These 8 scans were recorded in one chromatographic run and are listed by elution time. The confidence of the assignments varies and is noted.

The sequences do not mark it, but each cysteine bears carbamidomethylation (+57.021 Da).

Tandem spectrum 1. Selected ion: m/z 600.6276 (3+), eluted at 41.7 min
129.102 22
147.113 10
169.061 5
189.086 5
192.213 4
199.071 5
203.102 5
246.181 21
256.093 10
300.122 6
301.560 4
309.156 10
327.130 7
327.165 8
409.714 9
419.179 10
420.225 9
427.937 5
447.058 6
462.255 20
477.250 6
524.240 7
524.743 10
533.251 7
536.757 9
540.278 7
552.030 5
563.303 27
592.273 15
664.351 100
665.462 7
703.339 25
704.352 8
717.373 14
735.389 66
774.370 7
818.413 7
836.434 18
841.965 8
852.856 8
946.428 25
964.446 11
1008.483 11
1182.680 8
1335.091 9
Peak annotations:
* 147.11 = y1
* 246.18 = y2
* 462.26 = y4
* 563.30 = y5
* 664.35 = y6
* 735.39 = y7
* 836.43 = y8
* 1008.48 = y10
* 533.25 = b11(2+)
* 129.10 = y1-H2O
* 717.37 = y7-H2O
* 409.71 = y8-H2O(2+)
* 169.06 = b2-H2O
* 256.09 = b3-H2O
* 540.28 = b6-H2O
* 703.34 = b7-H2O
* 774.37 = b8-H2O
* 946.43 = b10-H2O
* 524.24 = b11-H2O(2+)
* 189.09 = int. TS
* 203.10 = int. TT
* 419.18 = int. TTSE
* 420.23 = int. KGYA
Rank 1: EGSVKGYAGDTATTSEVK, probability 90%
Molecular formula: C75H122N20O31; Precursor error: +1.4 ppm; Share of listed intensity explained: 73%; Observed mass: 1798.861 Da

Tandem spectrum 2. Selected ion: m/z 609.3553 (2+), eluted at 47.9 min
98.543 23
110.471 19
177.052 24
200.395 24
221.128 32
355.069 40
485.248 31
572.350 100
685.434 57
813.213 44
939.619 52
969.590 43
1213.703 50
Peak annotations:
* 572.35 = y5
* 685.43 = y6
* 969.59 = y9
* 221.13 = a2
Rank 1: FTGQVLPTARK, probability 90%
Molecular formula: C55H92N16O15; Precursor error: +2.7 ppm; Share of listed intensity explained: 43%; Observed mass: 1216.696 Da

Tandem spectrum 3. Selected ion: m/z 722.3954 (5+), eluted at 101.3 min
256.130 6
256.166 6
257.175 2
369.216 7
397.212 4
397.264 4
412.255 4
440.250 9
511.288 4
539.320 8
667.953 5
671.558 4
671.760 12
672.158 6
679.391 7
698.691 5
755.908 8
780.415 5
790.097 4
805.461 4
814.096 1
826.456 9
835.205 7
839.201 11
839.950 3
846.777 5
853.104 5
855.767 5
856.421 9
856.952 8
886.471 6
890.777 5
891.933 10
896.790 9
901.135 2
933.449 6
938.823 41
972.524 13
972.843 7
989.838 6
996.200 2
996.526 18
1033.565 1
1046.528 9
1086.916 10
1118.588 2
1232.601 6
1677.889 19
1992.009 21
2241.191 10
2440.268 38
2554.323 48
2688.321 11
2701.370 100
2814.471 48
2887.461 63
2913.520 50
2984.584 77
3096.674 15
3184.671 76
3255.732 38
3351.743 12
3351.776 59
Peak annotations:
* 886.47 = y16(2+)
* 2440.27 = y22
* 814.10 = y22(3+)
* 2554.32 = y23
* 2701.37 = y24
* 901.14 = y24(3+)
* 2814.47 = y25
* 938.82 = y25(3+)
* 2913.52 = y26
* 2984.58 = y27
* 3184.67 = y29
* 3255.73 = y30
* 256.17 = b3
* 511.29 = b6
* 256.13 = int. PAS
* 369.22 = int. PASL
* 440.25 = int. PASLA
* 539.32 = int. PASLAV
Rank 1: IAAPASLAVLFNPTRNEAYVTHRQAGQVSVIDAK, probability 90%
Molecular formula: C160H259N47O48; Precursor error: +3.8 ppm; Share of listed intensity explained: 56%; Observed mass: 3606.941 Da

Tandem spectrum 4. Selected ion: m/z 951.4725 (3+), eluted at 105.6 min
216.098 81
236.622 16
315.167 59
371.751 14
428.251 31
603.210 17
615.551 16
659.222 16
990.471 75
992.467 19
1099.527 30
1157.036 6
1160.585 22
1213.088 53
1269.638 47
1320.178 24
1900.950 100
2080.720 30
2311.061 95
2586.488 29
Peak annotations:
* 990.47 = y8
* 1160.59 = y10
* 1213.09 = y21(2+)
* 1269.64 = y22(2+)
* 216.10 = b2
* 315.17 = b3
* 428.25 = b4
Rank 1: SQVILDLQLACENHAGLPDEAQFQR, probability 60%
Observed mass: 2851.396 Da

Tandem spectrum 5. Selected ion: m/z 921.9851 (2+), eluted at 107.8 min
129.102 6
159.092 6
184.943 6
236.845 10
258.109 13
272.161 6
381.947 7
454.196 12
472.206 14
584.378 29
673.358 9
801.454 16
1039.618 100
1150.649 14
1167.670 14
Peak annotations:
* 584.38 = y5
* 1039.62 = y10
* 1167.67 = y11
* 129.10 = y1-H2O
* 1150.65 = y11-NH3
* 472.21 = b5-H2O
* 272.16 = int. ASI
* 159.09 = immonium W
Rank 1: SETATWQPSASIPNLLK, probability 60%
Observed mass: 1841.956 Da

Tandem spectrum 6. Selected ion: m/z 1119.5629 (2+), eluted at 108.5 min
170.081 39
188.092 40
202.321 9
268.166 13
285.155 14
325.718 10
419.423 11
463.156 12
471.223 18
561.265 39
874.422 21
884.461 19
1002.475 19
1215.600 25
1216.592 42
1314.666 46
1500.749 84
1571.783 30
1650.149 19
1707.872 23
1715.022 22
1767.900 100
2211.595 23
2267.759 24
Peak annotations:
* 561.27 = y5
* 874.42 = y8
* 1002.48 = y9
* 1215.60 = y11
* 1314.67 = y12
* 1500.75 = y13
* 1571.78 = y14
* 1767.90 = y16
* 884.46 = y16(2+)
* 285.16 = b3
* 471.22 = b5
* 268.17 = int. PVA
Rank 1: VGQADPVAWVNVQDVVGQNDK, probability 90%
Molecular formula: C97H152N28O33; Precursor error: +1.6 ppm; Share of listed intensity explained: 61%; Observed mass: 2237.111 Da

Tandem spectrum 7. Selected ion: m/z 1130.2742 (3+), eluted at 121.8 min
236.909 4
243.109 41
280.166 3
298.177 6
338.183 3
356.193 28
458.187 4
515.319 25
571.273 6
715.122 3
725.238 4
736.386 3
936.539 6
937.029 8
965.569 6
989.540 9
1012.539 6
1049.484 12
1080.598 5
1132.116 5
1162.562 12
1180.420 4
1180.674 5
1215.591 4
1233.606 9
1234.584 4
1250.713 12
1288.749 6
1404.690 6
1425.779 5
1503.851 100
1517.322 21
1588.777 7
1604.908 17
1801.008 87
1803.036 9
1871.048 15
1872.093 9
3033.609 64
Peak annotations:
* 515.32 = y5
* 965.57 = y9
* 1080.60 = y10
* 1250.71 = y12
* 1503.85 = y15
* 1604.91 = y16
* 1801.01 = y18
* 1872.09 = y19
* 936.54 = y19(2+)
* 1132.12 = y22(2+)
* 3033.61 = y30
* 1517.32 = y30(2+)
* 243.11 = b2
* 356.19 = b3
* 1404.69 = b13
* 1588.78 = b15
* 338.18 = b3-H2O
* 280.17 = int. LPS-H2O
* 298.18 = int. LPS
* 458.19 = int. PSGSE
* 571.27 = int. PSGSEL
Rank 1: NQLPSGSELSLYDIAPVTPGVAVDLSHIPTAVK, probability 90%
Molecular formula: C152H246N38O49; Precursor error: +2.4 ppm; Share of listed intensity explained: 79%; Observed mass: 3387.801 Da

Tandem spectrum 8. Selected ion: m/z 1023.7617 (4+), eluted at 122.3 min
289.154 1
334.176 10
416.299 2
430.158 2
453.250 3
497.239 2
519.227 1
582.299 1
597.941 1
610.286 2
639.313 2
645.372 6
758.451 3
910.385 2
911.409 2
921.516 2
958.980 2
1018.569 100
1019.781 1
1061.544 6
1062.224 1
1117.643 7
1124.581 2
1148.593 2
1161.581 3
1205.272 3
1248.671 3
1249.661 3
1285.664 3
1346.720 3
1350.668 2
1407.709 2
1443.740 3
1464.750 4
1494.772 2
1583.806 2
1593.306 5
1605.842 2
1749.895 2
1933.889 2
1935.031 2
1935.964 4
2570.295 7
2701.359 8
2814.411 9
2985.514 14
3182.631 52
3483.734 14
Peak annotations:
* 416.30 = y3
* 645.37 = y6
* 758.45 = y7
* 921.52 = y8
* 1018.57 = y9
* 1117.64 = y10
* 1248.67 = y11
* 1464.75 = y13
* 1749.90 = y16
* 1935.96 = y18
* 2570.30 = y24
* 1285.66 = y24(2+)
* 2701.36 = y25
* 2814.41 = y26
* 1407.71 = y26(2+)
* 3182.63 = y30
* 1061.54 = y30(3+)
* 1161.58 = y34(3+)
* 334.18 = b3
* 610.29 = b5
* 910.39 = b9
Rank 1: YVAFEGGGEPVTALMGNHVQVVSGDLSEMVPYLGGDKIR, probability 90%
Molecular formula: C181H283N47O57S2; Precursor error: +1.1 ppm; Share of listed intensity explained: 75%; Observed mass: 4091.018 Da

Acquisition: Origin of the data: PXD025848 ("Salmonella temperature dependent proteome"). Sample from Salmonella enterica subsp. enterica serovar Typhimurium str. 14028S. Late-log cells lysed in 9.3 M urea; DTT reduction, iodoacetamide alkylation, LysC/trypsin digestion; nano-LC on PepMap C18 (50 cm, 180 min gradient) with Q Exactive Plus, data-dependent MS/MS, label-free quantification. Sample conditions: strain: 14028s (NCTC 12023); genotype: wild type; material: whole cell lysate; treatment: growth temperature 20 °C; medium: LB medium. Digestion: trypsin.